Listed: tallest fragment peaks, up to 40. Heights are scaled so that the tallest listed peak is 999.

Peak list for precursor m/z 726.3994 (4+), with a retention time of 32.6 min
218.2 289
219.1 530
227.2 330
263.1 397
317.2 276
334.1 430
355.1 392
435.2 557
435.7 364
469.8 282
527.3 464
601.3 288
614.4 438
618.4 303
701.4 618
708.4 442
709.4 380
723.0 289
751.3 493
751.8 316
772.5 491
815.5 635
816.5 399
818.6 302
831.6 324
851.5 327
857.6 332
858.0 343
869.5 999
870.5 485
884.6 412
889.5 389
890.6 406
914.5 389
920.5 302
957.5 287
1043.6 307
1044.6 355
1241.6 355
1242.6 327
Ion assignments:
- y(2), 218.2
- y(3), 317.2
- y(5), 527.3
- y(6), 614.4
- y(7), 701.4
- y(8), 772.5
- y(9), 869.5
- y(9)^2, 435.2
- y(11), 1043.6
- y(13), 1241.6
- b(2), 219.1
- b(3), 334.1
- b(15)^2, 831.6
- y(10)-H2O^2, 469.8
- y(13) iso1, 1242.6
Suggested sequence: AFDPEQKPLHGVLKTPTSSPASSPLVAK
ID confidence: 90%
Modifications: none
Theoretical neutral mass: 2901.5600 Da
Error: +2.9 ppm
Cleavages seen: 11 of 27
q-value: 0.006
Source protein: Ribosomal RNA processing protein 1 homolog B (RRP1B, Q14684)
Taxon: Homo sapiens
Order taken from the database: A1-F2, P4-T15, P16-T17, P24-L25, A27-K28

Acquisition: The biological material was derived from Homo sapiens. Conditions of this sample: strain: HEK293A; material: cells; genotype: co-transfected NTD-RRP1B and CTD-PP1g split TurboID; treatment: biotin labeling; time: 4 h biotin labeling; extract: streptavidin affinity purification, on-bead digestion. Digestion was done with trypsin. Instrument: LTQ Orbitrap, HCD. Low-resolution MS/MS; allow 0.5 m/z on fragment masses.